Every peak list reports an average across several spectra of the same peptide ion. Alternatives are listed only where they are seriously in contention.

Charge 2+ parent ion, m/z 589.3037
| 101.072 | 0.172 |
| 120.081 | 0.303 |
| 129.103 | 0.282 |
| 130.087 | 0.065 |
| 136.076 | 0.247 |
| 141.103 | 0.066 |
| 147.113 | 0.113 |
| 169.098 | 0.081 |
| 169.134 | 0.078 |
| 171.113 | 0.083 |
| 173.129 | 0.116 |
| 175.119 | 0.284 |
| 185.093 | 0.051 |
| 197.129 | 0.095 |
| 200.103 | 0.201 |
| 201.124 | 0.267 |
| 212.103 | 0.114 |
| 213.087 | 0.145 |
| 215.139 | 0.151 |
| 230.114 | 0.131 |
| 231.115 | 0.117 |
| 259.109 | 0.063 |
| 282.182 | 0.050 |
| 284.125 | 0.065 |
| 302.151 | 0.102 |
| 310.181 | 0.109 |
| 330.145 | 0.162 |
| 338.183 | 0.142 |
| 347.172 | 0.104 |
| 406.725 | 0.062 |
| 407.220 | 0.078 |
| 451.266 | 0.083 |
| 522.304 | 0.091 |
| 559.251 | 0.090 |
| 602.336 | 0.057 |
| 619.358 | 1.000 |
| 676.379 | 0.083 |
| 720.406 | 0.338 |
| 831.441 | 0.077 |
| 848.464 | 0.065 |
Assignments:
  101.07 imm Q
  120.08 imm F
  136.08 imm Y
  141.10 internal-PA-28
  169.10 internal-PA
  175.12 y1
  200.10 internal-AQ
  212.10 internal-QT-18
  230.11 internal-QT
  231.12 a2
  259.11 b2
  282.18 internal-PAL
  302.15 a3
  310.18 y5(2+)
  330.15 b3
  338.18 y2
  347.17 internal-FAQ
  451.27 y3
  522.30 y4
  559.25 b5
  602.34 y5-17
  619.36 y5
  720.41 y6
  831.44 y7-17
  848.46 y7
Best hit: Q[Gln->pyro-Glu]FAQTPALYR (99%)
PTMs: cyclisation to pyroglutamate on Q1
Molecular formula: C55H80N14O15
Monoisotopic mass: 1176.5928 Da
Organism: Escherichia coli
Residues whose order the peaks leave open: Q1-F2

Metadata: The sample material stems from Escherichia coli. Fragmentation was done with HCD.